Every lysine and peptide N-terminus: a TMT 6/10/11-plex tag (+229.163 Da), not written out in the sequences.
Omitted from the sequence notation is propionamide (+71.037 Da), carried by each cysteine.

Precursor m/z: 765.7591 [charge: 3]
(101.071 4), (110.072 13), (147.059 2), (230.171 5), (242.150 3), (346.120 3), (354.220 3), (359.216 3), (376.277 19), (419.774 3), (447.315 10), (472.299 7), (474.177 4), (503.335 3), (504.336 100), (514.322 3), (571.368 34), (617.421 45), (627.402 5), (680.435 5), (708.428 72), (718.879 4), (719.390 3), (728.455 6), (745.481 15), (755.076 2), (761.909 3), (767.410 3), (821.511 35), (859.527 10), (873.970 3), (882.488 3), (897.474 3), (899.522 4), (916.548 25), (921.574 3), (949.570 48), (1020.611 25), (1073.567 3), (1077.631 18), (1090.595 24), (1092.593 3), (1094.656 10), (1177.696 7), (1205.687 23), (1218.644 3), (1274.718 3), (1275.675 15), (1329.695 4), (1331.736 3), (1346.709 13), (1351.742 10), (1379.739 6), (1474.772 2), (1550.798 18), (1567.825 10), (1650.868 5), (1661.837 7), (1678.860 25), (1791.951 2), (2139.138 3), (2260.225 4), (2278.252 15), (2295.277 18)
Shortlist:
  EIVHIQAGQCGNQIGAK (low)
  EIVHLQAGQCGNQIGAK (low)
These differ only by I and L, which have the same mass.
Precursor neutral mass: 2294.255 Da
Assignments (first sequence): 101.071 imm. Q, 110.072 imm. H, 230.171 cleaved tag, 242.150 IQ internal, 346.120 CGN internal, 359.216 b1, 376.277 y1, 447.315 y2, 472.299 b2, 474.177 QCGN internal, 504.336 y3, 571.368 b3, 617.421 y4, 680.435 a4, 708.428 b4, 718.879 b11^2+, 728.455 y5-NH3, 745.481 y5, 821.511 b5, 859.527 y6, 899.522 y7-NH3, 916.548 y7, 921.574 a6, 949.570 b6, 1020.611 b7, 1073.567 y8-NH3, 1077.631 b8, 1090.595 y8, 1177.696 a9, 1205.687 b9, 1218.644 y9, 1275.675 y10, 1329.695 y11-NH3, 1346.709 y11, 1351.742 a10, 1379.739 b10, 1474.772 y12, 1550.798 b12, 1650.868 a13, 1661.837 b13-NH3, 1678.860 b13, 1791.951 b14, 2295.277 p

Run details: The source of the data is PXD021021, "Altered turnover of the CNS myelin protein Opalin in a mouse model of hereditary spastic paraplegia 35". The sample was prepared from Mus musculus. Recorded for this sample: material: brain myelin; mixed conditions: wild type and FA2H knockout at 6, 13 and 17 months. Protein digestion was performed with trypsin. Instrument: LTQ Orbitrap Velos. Charge deconvolution was applied to those fragments whose charge was readable.